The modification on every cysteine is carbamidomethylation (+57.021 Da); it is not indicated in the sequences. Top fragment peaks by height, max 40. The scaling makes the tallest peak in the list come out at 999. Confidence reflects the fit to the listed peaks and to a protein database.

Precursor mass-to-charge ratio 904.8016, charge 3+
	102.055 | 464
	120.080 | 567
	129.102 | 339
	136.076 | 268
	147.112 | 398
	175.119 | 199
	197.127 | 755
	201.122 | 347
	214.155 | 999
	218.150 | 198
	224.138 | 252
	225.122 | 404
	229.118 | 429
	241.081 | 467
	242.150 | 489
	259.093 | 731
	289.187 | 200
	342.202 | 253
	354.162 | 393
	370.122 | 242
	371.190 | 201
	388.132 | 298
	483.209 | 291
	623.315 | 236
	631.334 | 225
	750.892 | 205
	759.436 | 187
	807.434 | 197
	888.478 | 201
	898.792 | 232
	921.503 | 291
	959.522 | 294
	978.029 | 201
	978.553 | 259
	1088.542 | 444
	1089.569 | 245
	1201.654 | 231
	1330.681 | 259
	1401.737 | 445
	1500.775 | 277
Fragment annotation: {"y1 +K": 147.112, "y2 +A": 218.150, "y3 +A": 289.187, "y7": 631.334, "y8 +K": 759.436, "y9 +E": 888.478, "y10 +A": 959.522, "y11 +E": 1088.542, "y12 +I": 1201.654, "y13 +E": 1330.681, "y14 +A": 1401.737, "y15 +V": 1500.775, "y15++": 750.892, "y16++ +I": 807.434, "y18++ +DI": 921.503, "y19++ +I": 978.029, "b2 +QL": 242.150, "b3 +E": 371.190, "y1-H2O": 129.102, "y2-NH3": 201.122, "b2-H2O": 224.138, "b2-NH3": 225.122, "b3-NH3": 354.162, "b4-NH3": 483.209, "a2": 214.155, "p-H2O+++": 898.792, "internal ID": 229.118, "internal EE-H2O": 241.081, "internal EE": 259.093, "internal IDI": 342.202, "internal EEE-H2O": 370.122, "internal EEE": 388.132, "imm(E)": 102.055}
Candidate sequences: {"QLEEEEIDIIVAEIEAEKAAAEAAK": 0.99}
Formula: C117H194N28O45 | Precursor error: +2.8 ppm | Backbone bonds with an ion: 17 of 24 | Source protein: Proteasome subunit alpha type-7-A (PAD1, P30186) | Residues: 219-243 | Taxon: Arabidopsis thaliana | Measured neutral mass: 2711.383 Da | Residues whose order the peaks leave open: Q1-L2, D8-I9, A19-E22

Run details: This sample is of Arabidopsis thaliana origin. The study asks how heat stress changes the nuclear proteome of Arabidopsis seedlings. Nuclei were isolated from 15-day-old Col-0 seedlings at 22 °C, after 37 °C for 4 h or 24 h, and after 24 h recovery at 22 °C, with three biological replicates each, and analysed by label-free quantification. The digest was prepared with trypsin. Tandem mass spectra were obtained on Q Exactive Plus.